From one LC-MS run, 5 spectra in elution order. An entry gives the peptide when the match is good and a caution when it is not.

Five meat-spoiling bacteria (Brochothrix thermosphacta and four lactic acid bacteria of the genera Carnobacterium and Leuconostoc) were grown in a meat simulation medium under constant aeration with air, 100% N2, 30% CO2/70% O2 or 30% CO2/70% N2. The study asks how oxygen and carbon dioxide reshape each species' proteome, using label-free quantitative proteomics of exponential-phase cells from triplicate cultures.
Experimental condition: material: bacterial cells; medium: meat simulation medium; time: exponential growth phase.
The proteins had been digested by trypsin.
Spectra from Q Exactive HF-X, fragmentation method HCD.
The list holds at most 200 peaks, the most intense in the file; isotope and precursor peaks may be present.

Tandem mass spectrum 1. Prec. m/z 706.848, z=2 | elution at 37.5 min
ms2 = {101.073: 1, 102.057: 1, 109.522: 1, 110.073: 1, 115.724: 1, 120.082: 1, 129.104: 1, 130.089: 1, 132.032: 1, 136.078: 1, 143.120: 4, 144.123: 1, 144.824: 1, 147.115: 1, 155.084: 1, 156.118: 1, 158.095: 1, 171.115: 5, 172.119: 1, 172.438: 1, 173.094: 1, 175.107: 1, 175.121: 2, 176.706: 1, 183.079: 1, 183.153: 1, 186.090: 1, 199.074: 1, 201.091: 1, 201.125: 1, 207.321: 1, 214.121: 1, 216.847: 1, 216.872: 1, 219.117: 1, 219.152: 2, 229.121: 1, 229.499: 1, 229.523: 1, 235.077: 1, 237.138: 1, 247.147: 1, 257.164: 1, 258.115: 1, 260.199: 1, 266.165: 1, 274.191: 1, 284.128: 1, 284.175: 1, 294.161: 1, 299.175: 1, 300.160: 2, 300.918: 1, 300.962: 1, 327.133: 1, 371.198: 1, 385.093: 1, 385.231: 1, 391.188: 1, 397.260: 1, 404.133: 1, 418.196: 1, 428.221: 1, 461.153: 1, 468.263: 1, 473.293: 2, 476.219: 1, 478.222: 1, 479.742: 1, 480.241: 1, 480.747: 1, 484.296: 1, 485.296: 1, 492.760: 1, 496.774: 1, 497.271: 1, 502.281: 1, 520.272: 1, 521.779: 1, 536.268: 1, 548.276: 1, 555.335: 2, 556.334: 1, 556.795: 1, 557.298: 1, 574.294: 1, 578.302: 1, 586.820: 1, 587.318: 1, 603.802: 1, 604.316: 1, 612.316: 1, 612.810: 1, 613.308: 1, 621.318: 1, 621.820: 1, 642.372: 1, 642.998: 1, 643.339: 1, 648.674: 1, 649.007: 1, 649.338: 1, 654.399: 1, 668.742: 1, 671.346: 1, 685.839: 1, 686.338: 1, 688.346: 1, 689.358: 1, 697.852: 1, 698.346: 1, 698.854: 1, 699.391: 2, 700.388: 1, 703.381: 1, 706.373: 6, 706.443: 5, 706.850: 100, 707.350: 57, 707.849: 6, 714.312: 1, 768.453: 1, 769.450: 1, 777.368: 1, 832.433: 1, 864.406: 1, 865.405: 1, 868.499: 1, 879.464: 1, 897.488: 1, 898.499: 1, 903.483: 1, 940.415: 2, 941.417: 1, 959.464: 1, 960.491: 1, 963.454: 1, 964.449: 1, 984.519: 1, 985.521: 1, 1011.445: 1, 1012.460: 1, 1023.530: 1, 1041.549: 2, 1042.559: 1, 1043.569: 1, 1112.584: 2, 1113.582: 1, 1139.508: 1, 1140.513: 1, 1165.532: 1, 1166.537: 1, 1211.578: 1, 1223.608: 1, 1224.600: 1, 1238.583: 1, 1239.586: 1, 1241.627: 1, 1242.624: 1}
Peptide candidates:
- C[Pyro-carbamidomethyl]PYGPRPEAQVR, probability 75%
Observed mass: 1411.681 Da
Ions assigned:
m/z 101.073: immonium Q
m/z 102.057: immonium E
m/z 136.078: immonium Y
m/z 158.095: y1-NH3
m/z 175.121: y1
m/z 257.164: y2-NH3
m/z 274.191: y2
m/z 299.175: internal AQV
m/z 385.231: y3-NH3
m/z 404.133: b3
m/z 428.221: internal EAQV
m/z 461.153: b4
m/z 468.263: y8-NH3^2
m/z 473.293: y4
m/z 496.774: y9-NH3^2
m/z 497.271: y9-NH3^2 isotope
m/z 578.302: y10-NH3^2
m/z 586.820: y10^2
m/z 587.318: y10^2 isotope
m/z 697.852: parent-H2O^2
m/z 699.391: y6
m/z 700.388: y6 isotope
m/z 706.850: parent^2
m/z 707.350: parent^2 isotope
m/z 707.849: parent^2 2nd isotope
m/z 714.312: b6
m/z 940.415: b8
m/z 941.417: b8 isotope
m/z 1011.445: b9
m/z 1139.508: b10
m/z 1140.513: b10 isotope
m/z 1238.583: b11
m/z 1239.586: b11 isotope

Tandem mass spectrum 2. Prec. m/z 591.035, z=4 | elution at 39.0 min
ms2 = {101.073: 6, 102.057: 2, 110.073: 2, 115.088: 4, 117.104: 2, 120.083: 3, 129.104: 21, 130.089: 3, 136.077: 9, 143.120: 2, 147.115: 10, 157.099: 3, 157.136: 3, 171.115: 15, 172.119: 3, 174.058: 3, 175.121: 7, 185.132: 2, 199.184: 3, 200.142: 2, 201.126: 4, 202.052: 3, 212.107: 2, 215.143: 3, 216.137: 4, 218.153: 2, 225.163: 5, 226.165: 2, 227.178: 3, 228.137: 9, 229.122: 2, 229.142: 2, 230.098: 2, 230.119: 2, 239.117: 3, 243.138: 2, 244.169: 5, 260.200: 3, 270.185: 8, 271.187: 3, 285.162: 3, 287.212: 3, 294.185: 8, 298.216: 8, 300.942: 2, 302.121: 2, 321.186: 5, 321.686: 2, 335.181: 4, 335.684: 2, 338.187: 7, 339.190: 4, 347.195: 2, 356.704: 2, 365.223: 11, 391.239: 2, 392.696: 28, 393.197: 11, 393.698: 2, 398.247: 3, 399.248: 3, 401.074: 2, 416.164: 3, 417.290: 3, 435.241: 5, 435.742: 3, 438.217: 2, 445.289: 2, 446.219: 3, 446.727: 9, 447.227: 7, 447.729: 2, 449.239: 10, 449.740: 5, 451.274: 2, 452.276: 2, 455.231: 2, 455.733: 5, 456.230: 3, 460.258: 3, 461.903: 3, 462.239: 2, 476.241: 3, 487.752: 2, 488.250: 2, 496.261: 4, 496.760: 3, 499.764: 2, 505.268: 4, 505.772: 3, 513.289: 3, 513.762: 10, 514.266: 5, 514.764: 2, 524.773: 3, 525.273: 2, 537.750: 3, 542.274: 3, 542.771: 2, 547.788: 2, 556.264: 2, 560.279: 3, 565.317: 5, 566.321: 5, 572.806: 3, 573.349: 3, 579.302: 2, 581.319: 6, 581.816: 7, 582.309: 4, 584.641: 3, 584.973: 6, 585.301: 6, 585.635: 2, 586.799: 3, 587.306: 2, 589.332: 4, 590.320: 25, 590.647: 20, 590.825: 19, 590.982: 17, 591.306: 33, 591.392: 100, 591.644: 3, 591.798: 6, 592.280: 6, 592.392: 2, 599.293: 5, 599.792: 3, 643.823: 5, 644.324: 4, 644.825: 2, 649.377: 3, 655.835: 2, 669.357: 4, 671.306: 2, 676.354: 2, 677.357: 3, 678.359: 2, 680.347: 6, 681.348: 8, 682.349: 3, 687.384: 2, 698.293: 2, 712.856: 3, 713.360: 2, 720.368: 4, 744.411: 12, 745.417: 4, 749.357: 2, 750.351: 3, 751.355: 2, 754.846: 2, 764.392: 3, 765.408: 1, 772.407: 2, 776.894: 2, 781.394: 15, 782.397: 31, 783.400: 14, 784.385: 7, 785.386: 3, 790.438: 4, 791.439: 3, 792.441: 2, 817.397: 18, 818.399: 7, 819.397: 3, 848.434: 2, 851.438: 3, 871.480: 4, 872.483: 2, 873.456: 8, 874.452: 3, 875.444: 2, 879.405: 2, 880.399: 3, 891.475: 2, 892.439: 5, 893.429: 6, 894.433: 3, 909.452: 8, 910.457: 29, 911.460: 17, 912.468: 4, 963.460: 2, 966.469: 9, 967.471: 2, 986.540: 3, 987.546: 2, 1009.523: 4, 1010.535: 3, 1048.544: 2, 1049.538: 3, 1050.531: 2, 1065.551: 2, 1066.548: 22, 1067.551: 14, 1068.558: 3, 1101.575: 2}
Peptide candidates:
- THYKLEVPGM[Oxidation]NPC[Carbamidomethyl]PNC[Carbamidomethyl]GELK at M+1, probability 85%
- THYKLEVP[Oxidation]GMNPC[Carbamidomethyl]PNC[Carbamidomethyl]GELK at M+1, probability 5%
Too few site-determining ions to place the modification firmly.
Intensity explained: 12%; Observed mass: 2360.111 Da (M+1 peak)
Ions assigned under the best match:
m/z 102.057: immonium E
m/z 110.073: immonium H
m/z 129.104: y1-H2O
m/z 130.089: y1-NH3
m/z 136.077: immonium Y
m/z 147.115: y1
m/z 239.117: b2
m/z 260.200: y2
m/z 461.903: b12^3
m/z 462.239: b12^3 isotope
m/z 537.750: y9^2
m/z 586.799: b10^2
m/z 587.306: b10^2 isotope
m/z 643.823: b11^2
m/z 644.324: b11^2 isotope
m/z 644.825: b11^2 2nd isotope
m/z 744.411: a6
m/z 745.417: a6 isotope
m/z 772.407: b6
m/z 817.397: y7
m/z 818.399: y7 isotope
m/z 819.397: y7 2nd isotope
m/z 871.480: b7
m/z 872.483: b7 isotope

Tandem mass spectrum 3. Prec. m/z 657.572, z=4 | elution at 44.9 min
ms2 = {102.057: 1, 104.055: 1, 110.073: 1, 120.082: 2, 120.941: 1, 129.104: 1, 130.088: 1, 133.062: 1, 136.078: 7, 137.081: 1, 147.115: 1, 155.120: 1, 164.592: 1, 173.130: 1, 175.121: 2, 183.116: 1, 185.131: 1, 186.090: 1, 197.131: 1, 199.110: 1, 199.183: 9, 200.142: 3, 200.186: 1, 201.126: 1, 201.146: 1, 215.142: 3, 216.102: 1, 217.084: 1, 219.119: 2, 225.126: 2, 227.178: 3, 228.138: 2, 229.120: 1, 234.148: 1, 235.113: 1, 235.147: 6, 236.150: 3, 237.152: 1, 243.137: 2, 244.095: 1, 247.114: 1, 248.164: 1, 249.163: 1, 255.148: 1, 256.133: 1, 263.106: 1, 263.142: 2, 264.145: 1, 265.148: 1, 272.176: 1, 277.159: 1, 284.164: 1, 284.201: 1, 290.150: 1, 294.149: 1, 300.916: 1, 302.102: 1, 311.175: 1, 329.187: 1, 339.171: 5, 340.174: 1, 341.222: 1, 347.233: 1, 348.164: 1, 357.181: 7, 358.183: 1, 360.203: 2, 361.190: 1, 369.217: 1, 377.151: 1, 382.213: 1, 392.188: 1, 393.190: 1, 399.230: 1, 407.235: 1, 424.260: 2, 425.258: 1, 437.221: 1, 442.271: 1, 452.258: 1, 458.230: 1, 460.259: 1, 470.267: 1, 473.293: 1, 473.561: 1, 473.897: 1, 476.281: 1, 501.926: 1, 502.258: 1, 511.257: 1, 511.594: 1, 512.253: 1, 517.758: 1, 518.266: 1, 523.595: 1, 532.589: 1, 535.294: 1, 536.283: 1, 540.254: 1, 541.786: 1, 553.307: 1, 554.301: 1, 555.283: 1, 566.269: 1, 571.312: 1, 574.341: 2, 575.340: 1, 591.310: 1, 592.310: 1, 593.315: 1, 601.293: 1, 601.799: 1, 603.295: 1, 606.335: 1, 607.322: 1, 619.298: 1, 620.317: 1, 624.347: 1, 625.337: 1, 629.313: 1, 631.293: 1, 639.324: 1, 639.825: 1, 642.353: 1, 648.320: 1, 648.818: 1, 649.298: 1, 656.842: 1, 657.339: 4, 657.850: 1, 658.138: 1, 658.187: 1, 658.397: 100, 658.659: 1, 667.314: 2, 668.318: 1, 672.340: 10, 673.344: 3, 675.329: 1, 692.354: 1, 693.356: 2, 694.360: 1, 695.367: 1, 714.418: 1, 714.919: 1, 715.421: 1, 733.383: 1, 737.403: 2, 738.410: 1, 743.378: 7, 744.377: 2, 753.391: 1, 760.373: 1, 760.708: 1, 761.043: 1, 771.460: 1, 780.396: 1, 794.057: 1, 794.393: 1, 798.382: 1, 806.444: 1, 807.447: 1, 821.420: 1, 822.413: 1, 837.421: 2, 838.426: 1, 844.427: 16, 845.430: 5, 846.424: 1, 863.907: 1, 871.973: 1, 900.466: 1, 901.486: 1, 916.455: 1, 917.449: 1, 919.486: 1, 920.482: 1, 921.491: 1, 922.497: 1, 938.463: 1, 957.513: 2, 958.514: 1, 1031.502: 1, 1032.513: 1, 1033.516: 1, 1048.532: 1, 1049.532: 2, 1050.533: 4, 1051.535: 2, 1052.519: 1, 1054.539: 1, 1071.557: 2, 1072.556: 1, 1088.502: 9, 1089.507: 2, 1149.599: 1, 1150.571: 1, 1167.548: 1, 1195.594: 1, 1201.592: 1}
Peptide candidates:
- M[Oxidation]VTPEGEVKGEHDGLMYYTIGQR at M+1, probability 80%
Observed mass: 2626.259 Da (M+1 peak)
Ions assigned:
m/z 102.057: immonium E
m/z 104.055: immonium M
m/z 110.073: immonium H
m/z 136.078: immonium Y
m/z 137.081: immonium Y isotope
m/z 175.121: y1
m/z 183.116: b2-CH4SO
m/z 219.119: a2
m/z 247.114: b2
m/z 284.164: b3-CH4SO
m/z 348.164: b3
m/z 360.203: y3
m/z 473.293: y4
m/z 532.589: b15^3
m/z 574.341: y5
m/z 575.340: y5 isotope
m/z 592.310: y10-H2O^2
m/z 631.293: b6
m/z 737.403: y6
m/z 738.410: y6 isotope
m/z 760.373: y20^3
m/z 760.708: y20^3 isotope
m/z 761.043: y20^3 2nd isotope
m/z 794.057: y21^3
m/z 794.393: y21^3 isotope
m/z 798.382: b15^2
m/z 863.907: b16^2
m/z 900.466: y7
m/z 1031.502: y8
m/z 1032.513: y8 isotope
m/z 1033.516: y8 2nd isotope

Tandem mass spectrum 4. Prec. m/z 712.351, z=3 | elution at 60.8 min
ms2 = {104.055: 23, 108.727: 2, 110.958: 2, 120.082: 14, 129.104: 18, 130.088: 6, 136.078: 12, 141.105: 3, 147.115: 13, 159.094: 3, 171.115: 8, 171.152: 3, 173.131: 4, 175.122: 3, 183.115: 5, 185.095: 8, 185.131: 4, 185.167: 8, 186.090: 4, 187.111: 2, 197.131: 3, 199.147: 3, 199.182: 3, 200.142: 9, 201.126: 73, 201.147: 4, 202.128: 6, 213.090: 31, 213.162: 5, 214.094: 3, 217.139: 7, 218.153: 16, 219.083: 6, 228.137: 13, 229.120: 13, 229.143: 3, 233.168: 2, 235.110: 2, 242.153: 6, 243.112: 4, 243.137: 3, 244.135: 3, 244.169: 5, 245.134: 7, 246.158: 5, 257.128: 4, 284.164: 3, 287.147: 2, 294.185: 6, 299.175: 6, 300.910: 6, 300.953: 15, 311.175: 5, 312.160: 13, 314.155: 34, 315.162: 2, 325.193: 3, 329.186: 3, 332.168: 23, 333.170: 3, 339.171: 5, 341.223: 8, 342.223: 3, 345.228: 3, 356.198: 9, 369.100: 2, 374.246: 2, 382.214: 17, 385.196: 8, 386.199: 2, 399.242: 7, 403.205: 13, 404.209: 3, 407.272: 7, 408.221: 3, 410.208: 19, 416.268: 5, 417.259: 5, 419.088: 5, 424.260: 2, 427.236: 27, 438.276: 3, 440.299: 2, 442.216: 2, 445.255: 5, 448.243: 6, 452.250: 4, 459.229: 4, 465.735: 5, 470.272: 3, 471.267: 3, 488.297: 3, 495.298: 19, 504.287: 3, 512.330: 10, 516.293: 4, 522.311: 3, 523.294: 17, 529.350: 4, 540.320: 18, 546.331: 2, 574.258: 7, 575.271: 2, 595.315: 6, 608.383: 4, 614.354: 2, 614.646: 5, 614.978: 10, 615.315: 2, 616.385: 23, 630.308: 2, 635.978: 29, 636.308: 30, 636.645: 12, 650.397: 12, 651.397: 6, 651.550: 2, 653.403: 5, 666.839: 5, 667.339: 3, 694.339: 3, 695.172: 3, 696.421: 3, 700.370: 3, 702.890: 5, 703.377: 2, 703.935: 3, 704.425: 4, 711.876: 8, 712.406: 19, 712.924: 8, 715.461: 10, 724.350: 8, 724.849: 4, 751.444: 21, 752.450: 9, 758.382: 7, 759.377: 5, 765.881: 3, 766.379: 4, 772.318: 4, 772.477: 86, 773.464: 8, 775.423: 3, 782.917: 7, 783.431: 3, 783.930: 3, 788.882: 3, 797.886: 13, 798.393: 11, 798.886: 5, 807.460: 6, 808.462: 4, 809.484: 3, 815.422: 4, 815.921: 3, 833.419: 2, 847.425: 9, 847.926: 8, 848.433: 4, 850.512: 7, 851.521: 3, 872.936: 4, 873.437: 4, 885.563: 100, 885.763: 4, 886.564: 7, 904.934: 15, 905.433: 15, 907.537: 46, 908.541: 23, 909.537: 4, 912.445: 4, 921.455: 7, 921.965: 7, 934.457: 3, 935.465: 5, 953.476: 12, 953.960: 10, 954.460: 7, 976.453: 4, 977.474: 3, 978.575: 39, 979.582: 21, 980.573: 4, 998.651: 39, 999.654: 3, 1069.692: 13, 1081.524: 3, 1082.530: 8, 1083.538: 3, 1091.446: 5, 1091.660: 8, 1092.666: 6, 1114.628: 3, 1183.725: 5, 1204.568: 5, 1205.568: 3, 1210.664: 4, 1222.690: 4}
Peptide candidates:
- DLPDVFDKLDAM[Oxidation]YFTEAK at M+1, probability 99%
Intensity explained: 25%; Protein match: Phosphate/phosphite/phosphonate ABC transporter substrate-binding protein (RAK27_02665, A0AAW9JMC6); Observed mass: 2134.031 Da (M+1 peak)
Ions assigned:
m/z 104.055: immonium M
m/z 120.082: immonium F
m/z 129.104: y1-H2O
m/z 130.088: y1-NH3
m/z 136.078: immonium Y
m/z 147.115: y1
m/z 200.142: y2-H2O
m/z 201.126: a2
m/z 202.128: a2 isotope
m/z 218.153: y2
m/z 229.120: b2
m/z 329.186: y3-H2O
m/z 448.243: y4
m/z 465.735: b8^2
m/z 595.315: y5
m/z 635.978: y16^3
m/z 636.308: y16^3 isotope
m/z 636.645: y16^3 2nd isotope
m/z 666.839: y11^2
m/z 667.339: y11^2 isotope
m/z 724.350: y12^2
m/z 724.849: y12^2 isotope
m/z 758.382: y6
m/z 765.881: y13-CH4SO^2
m/z 766.379: y13-CH4SO^2 isotope
m/z 788.882: y13-H2O^2
m/z 797.886: y13^2
m/z 798.393: y13^2 isotope
m/z 815.422: y14-CH4SO^2
m/z 815.921: y14-CH4SO^2 isotope
m/z 847.425: y14^2
m/z 847.926: y14^2 isotope
m/z 848.433: y14^2 2nd isotope
m/z 872.936: y15-CH4SO^2
m/z 873.437: y15-CH4SO^2 isotope
m/z 904.934: y15^2
m/z 905.433: y15^2 isotope
m/z 912.445: b8-H2O
m/z 976.453: y8
m/z 1204.568: y10
m/z 1205.568: y10 isotope

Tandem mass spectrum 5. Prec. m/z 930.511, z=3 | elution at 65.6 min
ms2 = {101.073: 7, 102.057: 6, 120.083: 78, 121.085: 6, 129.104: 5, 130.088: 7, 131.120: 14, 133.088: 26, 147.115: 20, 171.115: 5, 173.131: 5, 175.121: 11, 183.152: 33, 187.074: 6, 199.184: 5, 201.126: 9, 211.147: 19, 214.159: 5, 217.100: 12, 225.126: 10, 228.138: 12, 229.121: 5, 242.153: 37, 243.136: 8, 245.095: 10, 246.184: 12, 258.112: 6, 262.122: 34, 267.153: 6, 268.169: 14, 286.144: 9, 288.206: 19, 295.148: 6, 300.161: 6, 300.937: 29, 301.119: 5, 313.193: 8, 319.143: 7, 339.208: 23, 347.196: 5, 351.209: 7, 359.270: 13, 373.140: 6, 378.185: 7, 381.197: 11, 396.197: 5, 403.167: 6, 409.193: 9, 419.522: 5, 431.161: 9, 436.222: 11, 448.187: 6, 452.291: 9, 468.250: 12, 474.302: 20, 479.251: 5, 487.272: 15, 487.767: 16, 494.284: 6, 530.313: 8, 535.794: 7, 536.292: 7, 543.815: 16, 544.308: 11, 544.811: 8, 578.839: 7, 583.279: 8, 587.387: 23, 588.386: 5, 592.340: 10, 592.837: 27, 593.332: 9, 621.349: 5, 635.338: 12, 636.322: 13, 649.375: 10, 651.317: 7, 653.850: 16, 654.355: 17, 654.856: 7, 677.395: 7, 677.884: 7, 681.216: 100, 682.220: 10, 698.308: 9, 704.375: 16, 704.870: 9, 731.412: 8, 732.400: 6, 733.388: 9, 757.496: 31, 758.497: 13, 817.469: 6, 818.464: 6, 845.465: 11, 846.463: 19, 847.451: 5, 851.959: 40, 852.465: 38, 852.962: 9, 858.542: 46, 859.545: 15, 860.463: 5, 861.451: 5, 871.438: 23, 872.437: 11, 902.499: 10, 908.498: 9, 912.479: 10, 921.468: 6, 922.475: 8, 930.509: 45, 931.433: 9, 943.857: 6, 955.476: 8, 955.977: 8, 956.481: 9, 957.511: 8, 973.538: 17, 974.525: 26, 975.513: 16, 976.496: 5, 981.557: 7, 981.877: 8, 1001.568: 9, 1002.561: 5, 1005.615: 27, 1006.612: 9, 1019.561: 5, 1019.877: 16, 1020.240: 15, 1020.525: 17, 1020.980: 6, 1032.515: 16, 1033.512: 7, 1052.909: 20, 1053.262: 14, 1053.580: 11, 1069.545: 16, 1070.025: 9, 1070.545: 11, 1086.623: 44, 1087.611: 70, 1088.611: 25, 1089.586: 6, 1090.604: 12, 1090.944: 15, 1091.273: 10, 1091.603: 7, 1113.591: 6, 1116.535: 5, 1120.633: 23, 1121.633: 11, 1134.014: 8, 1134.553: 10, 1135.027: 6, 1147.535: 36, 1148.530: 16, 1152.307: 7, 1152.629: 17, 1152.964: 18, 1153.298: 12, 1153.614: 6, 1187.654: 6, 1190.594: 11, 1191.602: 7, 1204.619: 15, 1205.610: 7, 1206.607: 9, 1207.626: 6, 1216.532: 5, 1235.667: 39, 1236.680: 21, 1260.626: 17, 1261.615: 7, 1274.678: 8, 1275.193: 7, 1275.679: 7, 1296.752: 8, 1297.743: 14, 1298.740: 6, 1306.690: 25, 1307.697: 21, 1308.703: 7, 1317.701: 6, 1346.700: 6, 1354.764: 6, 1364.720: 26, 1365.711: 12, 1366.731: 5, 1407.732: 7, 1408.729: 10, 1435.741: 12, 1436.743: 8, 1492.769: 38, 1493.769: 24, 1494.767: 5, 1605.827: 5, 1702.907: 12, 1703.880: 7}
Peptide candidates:
- LQAN[Deamidated]AHPIQLPIGAEDDFTGIIDLVK, probability 90%
Intensity explained: 43%; Observed mass: 2788.511 Da
Ions assigned:
m/z 101.073: immonium Q
m/z 102.057: immonium E
m/z 120.083: immonium F
m/z 121.085: immonium F isotope
m/z 129.104: y1-H2O
m/z 130.088: y1-NH3
m/z 147.115: y1
m/z 214.159: a2
m/z 225.126: b2-NH3
m/z 242.153: b2
m/z 246.184: y2
m/z 258.112: internal AN[Deamidated]A
m/z 268.169: internal PIG
m/z 313.193: b3
m/z 339.208: internal PIQ
m/z 359.270: y3
m/z 373.140: internal GAED
m/z 452.291: internal PIQL
m/z 468.250: internal PIGAE
m/z 474.302: y4
m/z 479.251: b9-NH3^2
m/z 487.767: b9^2
m/z 535.794: b10-NH3^2
m/z 536.292: b10-NH3^2 isotope
m/z 544.308: b10^2
m/z 544.811: b10^2 isotope
m/z 583.279: internal PIGAED
m/z 587.387: y5
m/z 588.386: y5 isotope
m/z 592.837: b11^2
m/z 636.322: b6
m/z 649.375: b12^2
m/z 677.884: b13^2
m/z 757.496: y7
m/z 758.497: y7 isotope
m/z 818.464: a8
m/z 846.463: b8
m/z 851.959: y16^2
m/z 852.465: y16^2 isotope
m/z 852.962: y16^2 2nd isotope
m/z 858.542: y8
m/z 859.545: y8 isotope
m/z 908.498: y17^2
m/z 930.509: parent^3
m/z 974.525: b9
m/z 1005.615: y9
m/z 1006.612: y9 isotope
m/z 1087.611: b10
m/z 1088.611: b10 isotope
m/z 1120.633: y10
m/z 1121.633: y10 isotope
m/z 1207.626: b23-NH3^2
m/z 1235.667: y11
m/z 1236.680: y11 isotope
m/z 1274.678: y24^2
m/z 1297.743: b12
m/z 1298.740: b12 isotope
m/z 1346.700: y12-H2O
m/z 1354.764: b13
m/z 1364.720: y12
m/z 1435.741: y13
m/z 1436.743: y13 isotope
m/z 1492.769: y14
m/z 1493.769: y14 isotope
m/z 1494.767: y14 2nd isotope
m/z 1605.827: y15
m/z 1702.907: y16